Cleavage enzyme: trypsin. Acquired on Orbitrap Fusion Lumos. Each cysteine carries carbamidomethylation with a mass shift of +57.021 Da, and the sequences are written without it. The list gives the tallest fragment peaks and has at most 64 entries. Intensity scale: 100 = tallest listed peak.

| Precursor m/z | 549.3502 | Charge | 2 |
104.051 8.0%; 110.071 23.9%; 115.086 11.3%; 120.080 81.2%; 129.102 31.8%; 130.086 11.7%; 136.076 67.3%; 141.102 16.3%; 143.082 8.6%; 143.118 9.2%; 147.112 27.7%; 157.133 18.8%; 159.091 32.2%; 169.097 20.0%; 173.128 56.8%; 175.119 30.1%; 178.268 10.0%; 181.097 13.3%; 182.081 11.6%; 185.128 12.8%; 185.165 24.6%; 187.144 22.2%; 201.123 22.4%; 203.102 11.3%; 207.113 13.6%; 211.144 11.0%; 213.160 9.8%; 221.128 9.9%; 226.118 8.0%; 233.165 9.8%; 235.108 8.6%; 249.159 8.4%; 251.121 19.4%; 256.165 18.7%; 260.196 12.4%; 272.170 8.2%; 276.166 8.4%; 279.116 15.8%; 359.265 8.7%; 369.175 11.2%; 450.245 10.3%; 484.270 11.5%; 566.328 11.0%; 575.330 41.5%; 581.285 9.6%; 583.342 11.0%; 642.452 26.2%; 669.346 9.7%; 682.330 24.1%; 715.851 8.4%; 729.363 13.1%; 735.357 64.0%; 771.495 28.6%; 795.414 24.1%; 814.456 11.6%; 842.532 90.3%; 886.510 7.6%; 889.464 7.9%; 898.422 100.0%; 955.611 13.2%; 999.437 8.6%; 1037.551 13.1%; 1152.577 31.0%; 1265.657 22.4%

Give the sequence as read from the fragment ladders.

From precursor m/z 549.3502 and charge 2+, the neutral mass comes to 1096.686 Da.

Take water plus a proton (19.018) as the start and read the y series from the C-terminus:
y1 147.112: +128.094 = K
y2 260.196: +113.084 = L/I
y3 359.265: +99.069 = V
y? 642.452: +283.187 = a gap, not read here
y? 771.495: +129.043 = E
y? 842.532: +71.037 = A
y? 955.611: +113.079 = L/I
Remaining mass between the last y ion and MH+: 142.08 = a gap consistent with A + A

The b-ion series, read from the N-terminus, with a start of 1.007 (one proton):
b2 143.082: +142.075 = a gap consistent with A + A
b3 256.165: +113.083 = L/I

Partial sequence: [142.075]LAE[283.187]VLK. I and L are not distinguished.

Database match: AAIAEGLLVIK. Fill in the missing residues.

142.075: AA, 142.074 by calculation
283.187: GLL, 283.190 by calculation
Calculated mass 1096.686 Da; observed 1096.686 Da.

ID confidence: 99%
Peak identities: y1 at 147.112; y2 at 260.196; y3 at 359.265; y6 at 642.452; y7 at 771.495; y8 at 842.532; y9 at 955.611; b2 at 143.082; b3 at 256.165; y1-H2O at 129.102; y1-NH3 at 130.086; a2 at 115.086